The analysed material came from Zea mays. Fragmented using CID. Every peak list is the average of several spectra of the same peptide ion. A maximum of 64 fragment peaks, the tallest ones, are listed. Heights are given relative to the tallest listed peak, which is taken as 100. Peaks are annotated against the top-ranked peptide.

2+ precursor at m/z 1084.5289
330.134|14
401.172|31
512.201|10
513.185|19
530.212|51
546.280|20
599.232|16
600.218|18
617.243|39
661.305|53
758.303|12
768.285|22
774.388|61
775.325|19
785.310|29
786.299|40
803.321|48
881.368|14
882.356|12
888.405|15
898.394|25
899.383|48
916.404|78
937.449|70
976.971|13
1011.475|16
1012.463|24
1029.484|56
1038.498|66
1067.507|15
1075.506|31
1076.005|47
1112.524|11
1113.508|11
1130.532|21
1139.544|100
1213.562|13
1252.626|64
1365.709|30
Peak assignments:
546.280 y4
661.305 y5 +D
774.388 y6 +L
937.449 y7 +Y
1038.498 y8 +T
1139.544 y9 +T
1252.626 y10 +L
1365.709 y11 +L
976.971 y16²⁺
330.134 b3 +TNN
401.172 b4 +A
530.212 b5 +E
617.243 b6 +S
803.321 b7 +W
916.404 b8 +L
1029.484 b9 +L
1130.532 b10 +T
512.201 b5-H2O
513.185 b5-NH3
599.232 b6-H2O
600.218 b6-NH3
785.310 b7-H2O
786.299 b7-NH3
898.394 b8-H2O
899.383 b8-NH3
1011.475 b9-H2O
1012.463 b9-NH3
1112.524 b10-H2O
1113.508 b10-NH3
1213.562 b11-H2O
775.325 a7
888.405 a8
1075.506 precursor-H2O²⁺
1076.005 precursor-NH3²⁺
Match: TNNAESWLLTTYLDEELR
Reliability: very high
Lower-ranked matches: none
PTMs: none
Molecular formula: C95H146N24O34
Monoisotopic mass: 2167.0433 Da
Stretches of unproven order: T1-N2, E15-R18